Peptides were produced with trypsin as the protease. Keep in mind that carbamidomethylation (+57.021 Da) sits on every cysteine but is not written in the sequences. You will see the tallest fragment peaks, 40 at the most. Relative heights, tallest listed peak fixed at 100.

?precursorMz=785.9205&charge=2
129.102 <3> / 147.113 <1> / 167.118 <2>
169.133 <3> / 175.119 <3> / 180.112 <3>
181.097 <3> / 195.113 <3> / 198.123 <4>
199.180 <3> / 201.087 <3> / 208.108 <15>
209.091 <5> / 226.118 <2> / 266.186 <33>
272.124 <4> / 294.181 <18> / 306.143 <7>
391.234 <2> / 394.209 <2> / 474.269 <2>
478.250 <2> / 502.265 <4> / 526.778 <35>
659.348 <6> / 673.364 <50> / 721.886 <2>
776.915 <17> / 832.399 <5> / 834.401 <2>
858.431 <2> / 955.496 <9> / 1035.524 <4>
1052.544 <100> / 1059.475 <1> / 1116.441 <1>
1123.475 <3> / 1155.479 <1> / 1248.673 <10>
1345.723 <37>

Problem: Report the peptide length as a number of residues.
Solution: 15 residues.

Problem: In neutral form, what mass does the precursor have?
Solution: (m/z − 1.00728) × 2 = 1569.826 Da.

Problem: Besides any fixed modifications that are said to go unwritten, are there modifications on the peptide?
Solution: No, nothing to report.

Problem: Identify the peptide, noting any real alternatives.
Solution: QPPPVPPAQPNSSVR (99%)

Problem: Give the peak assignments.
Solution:
  175.119 y1
  659.348 y6
  394.209 y7++
  955.496 y9
  478.250 y9++
  1052.544 y10
  526.778 y10++
  1248.673 y12
  1345.723 y13
  673.364 y13++
  721.886 y14++
  226.118 b2
  1035.524 y10-NH3
  208.108 b2-H2O
  209.091 b2-NH3
  306.143 b3-NH3
  502.265 b5-NH3
  198.123 a2
  776.915 precursor-H2O++
  167.118 internal PP-CO
  195.113 internal PP
  294.181 internal PPV
  391.234 internal PPPV

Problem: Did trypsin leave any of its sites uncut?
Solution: None.

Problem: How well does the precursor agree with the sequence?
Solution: The calculated m/z is 785.9204, so the error is +0.1 ppm.

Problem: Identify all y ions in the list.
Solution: y1, y6, y7, y9, y10, y12, y13 and y14.